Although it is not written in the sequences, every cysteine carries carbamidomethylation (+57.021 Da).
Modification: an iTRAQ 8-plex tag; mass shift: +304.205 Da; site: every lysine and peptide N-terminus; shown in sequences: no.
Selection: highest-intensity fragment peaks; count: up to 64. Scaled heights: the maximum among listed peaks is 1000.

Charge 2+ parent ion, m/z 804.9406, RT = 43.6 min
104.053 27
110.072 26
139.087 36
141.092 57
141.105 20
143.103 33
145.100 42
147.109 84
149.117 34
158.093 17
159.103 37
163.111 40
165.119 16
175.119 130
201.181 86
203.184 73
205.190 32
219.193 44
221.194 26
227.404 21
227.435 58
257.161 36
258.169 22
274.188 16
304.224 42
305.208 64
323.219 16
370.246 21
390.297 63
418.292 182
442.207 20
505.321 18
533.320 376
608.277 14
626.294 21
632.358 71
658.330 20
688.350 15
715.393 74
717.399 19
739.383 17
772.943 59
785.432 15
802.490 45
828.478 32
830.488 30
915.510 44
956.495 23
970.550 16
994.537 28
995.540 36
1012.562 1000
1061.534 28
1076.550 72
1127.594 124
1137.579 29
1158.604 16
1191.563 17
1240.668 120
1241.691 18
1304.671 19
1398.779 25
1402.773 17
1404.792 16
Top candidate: IDPSIM[Oxidation]GGMIVR
Match confidence: fairly high, 95%
Close rivals: none
Modified residues: oxidation on M6 | Chemical formula: C62[13C]7H121N18[15N]O20S2 | Monoisotopic mass: 1607.8682 Da | Explained intensity: 32% | Bonds covered: 7 of 11 | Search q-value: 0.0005 | Source protein: ATP synthase peripheral stalk subunit OSCP, mitochondrial (ATP5PO, A0A8C2NCS2) | Position in protein: 177-188 | Organism: Capra hircus | Observed mass: 1607.867 Da
Fragment assignments:
- 175.119: y1
- 274.188: y2
- 632.358: y6
- 1076.550: y10
- 1191.563: y11
- 418.292: b1
- 533.320: b2
- 717.399: b4
- 830.488: b5
- 158.093: y1-NH3
- 257.161: y2-NH3
- 370.246: y3-NH3
- 970.550: b7-CH4SO
- 1158.604: b9-CH4SO
- 390.297: a1
- 505.321: a2
- 802.490: a5
- 104.053: M immonium
- 305.208: whole tag

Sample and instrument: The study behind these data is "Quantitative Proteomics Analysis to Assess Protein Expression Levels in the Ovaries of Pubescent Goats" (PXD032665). The biological material was derived from Capra hircus. Conditions of this sample: strain: Anhui white goat; material: ovary; itraq mix: prepubertal and pubertal ovaries. Enzymatic digestion was performed using trypsin. Mass spectrometer: Q Exactive HF.